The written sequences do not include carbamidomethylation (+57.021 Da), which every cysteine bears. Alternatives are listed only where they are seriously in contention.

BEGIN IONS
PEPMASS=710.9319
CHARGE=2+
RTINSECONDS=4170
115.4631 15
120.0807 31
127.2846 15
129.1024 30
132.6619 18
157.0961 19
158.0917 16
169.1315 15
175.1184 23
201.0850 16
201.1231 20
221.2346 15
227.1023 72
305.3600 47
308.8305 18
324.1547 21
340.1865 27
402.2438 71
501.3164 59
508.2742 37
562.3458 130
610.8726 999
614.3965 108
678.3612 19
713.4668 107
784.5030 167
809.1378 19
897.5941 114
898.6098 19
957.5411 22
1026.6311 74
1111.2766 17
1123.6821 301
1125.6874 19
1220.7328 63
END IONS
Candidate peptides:
- LSPPELAVLVGGLR (confident)
PTMs: none | Elemental formula: C65H113N17O18 | Error: +3.0 ppm | Backbone bonds with an ion: 10 of 13 | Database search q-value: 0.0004 | Protein match: Catalase-peroxidase (katG, A0AA44WD45) | Organism: Verticillium dahliae | Stretches of unproven order: L1-S2, G11-L13
Assignments: y12(2+) = 610.87, y11 = 1123.68, y8 = 784.50, y11(2+) = 562.35, y9 = 897.59, y6 = 614.40, y7 = 713.47, y10 = 1026.63, internal-PE = 227.10, y4 = 402.24, y12 = 1220.73, y5 = 501.32, internal-PPELA = 508.27, internal-VG-CO = 129.10, internal-PEL = 340.19, y1 = 175.12, internal-PPE = 324.15, b2 = 201.12, internal-VG = 157.10, y1-NH3 = 158.09

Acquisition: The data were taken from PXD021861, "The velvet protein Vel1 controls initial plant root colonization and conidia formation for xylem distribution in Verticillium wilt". Species of origin: Verticillium dahliae JR2. Conditions of this sample: strain: JR2; material: vegetative mycelium; medium: potato dextrose medium; time: 72 h growth; extract: GFP-Trap affinity pull-down eluate. The protease used was trypsin. Instrument = Q Exactive HF; fragmentation = HCD.